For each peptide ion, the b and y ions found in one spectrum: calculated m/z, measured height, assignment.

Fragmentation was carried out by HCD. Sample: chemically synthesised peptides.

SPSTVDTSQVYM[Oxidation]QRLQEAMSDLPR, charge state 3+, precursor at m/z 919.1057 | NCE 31
175.119 38 y1
185.092 59 b2
272.124 22 b3
272.172 26 y2
373.172 25 b4
385.256 100 y3
587.267 12 b6
795.890 14 y13^2+
877.422 38 y14^2+
926.956 15 y15^2+
990.985 20 y16^2+
1034.501 29 y17^2+
1085.025 38 y18^2+
1142.538 69 y19^2+
1192.073 32 y20^2+
1242.597 39 y21^2+
1286.113 28 y22^2+

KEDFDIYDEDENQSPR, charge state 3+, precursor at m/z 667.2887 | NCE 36
175.119 32 y1
258.145 13 b2
272.172 74 y2
301.156 3 y5^2+
359.204 88 y3
373.172 21 b3
487.262 50 y4
520.240 19 b4
601.305 93 y5
635.267 94 b5
683.299 1 y11^2+
730.348 74 y6
748.351 100 b6
845.375 70 y7
911.415 19 b7
913.374 1 b15^2+
974.417 32 y8
1026.442 23 b8
1089.444 42 y9
1155.484 3 b9
1252.508 8 y10
1270.511 7 b10
1399.554 1 b11

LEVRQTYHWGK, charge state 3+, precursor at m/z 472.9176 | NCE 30
147.113 8 y1
204.134 15 y2
243.134 16 b2
249.655 1 b4^2+
264.140 6 y4^2+
313.685 2 b5^2+
342.202 1 b3
345.672 1 y5^2+
364.208 2 b6^2+
390.214 33 y3
396.195 1 y6^2+
498.303 1 b4
514.270 7 b8^2+
527.273 17 y4
538.275 8 y8^2+
587.809 77 y9^2+
607.309 2 b9^2+
626.362 2 b5
635.820 6 b10^2+
652.331 100 y10^2+
690.336 5 y5
727.410 9 b6
791.383 2 y6
890.473 11 b7
919.442 1 y7
1027.532 3 b8

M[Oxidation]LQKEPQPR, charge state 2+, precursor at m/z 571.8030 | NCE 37
175.119 21 y1
261.127 9 b2
272.172 12 y2
497.283 100 y4
498.285 14 y8^2+
626.326 38 y5
646.323 10 b5
754.421 47 y6
882.479 42 y7
995.563 8 y8

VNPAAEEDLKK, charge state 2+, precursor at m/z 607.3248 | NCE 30
147.113 10 y1
214.119 25 b2
275.208 2 y2
311.171 2 b3
382.208 2 b4
388.292 3 y3
500.769 100 y9^2+
557.791 12 y10^2+
632.361 2 y5
761.404 7 y6
832.441 16 y7
903.478 9 y8
1000.531 44 y9

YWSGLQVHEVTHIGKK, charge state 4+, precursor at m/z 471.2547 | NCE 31
147.113 92 y1
275.208 15 y2
291.690 7 y5^2+
332.229 39 y3
342.214 7 y6^2+
350.150 35 b2
350.201 8 y9^3+
383.224 10 y10^3+
445.313 31 y4
463.605 12 y12^3+
482.612 31 y13^3+
511.623 87 y14^3+
524.799 100 y9^2+
574.333 57 y10^2+
582.372 10 y5
600.296 10 b10^2+
638.362 47 y11^2+
683.420 16 y6
694.904 43 y12^2+
723.415 70 y13^2+
766.931 35 y14^2+
782.488 21 y7
911.531 32 y8
1048.590 22 y9

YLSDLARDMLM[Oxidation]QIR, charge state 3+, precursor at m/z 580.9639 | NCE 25
175.119 1 y1
277.155 11 b2
338.694 1 y5^2+
364.187 1 b3
416.262 1 y3
467.735 1 b8^2+
479.214 1 b4
539.778 1 y8^2+
563.297 1 y4
575.297 11 y9^2+
589.797 1 b10^2+
592.298 1 b5
631.839 5 y10^2+
663.315 1 b11^2+
663.335 1 b6
676.381 1 y5
689.352 6 y11^2+
732.869 100 y12^2+
789.411 11 y13^2+
807.422 1 y6
922.448 1 y7
934.463 1 b8
1065.503 1 b9
1178.587 1 b10

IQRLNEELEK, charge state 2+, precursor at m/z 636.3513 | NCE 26
147.113 58 y1
242.150 13 b2
276.155 30 y2
389.239 22 y3
442.235 20 b7^2+
498.777 7 b8^2+
515.780 4 y8^2+
518.282 23 y4
563.299 7 b9^2+
579.809 6 y9^2+
625.378 6 b5
647.325 5 y5
754.421 30 b6
883.463 53 b7
996.547 56 b8
1125.590 100 b9

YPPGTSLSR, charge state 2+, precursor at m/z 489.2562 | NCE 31
175.119 8 y1
261.123 9 b2
262.151 2 y2
358.176 1 b3
359.198 15 y7^2+
375.235 1 y3
407.725 49 y8^2+
462.267 2 y4
563.315 3 y5
620.336 9 y6
717.389 100 y7
814.442 3 y8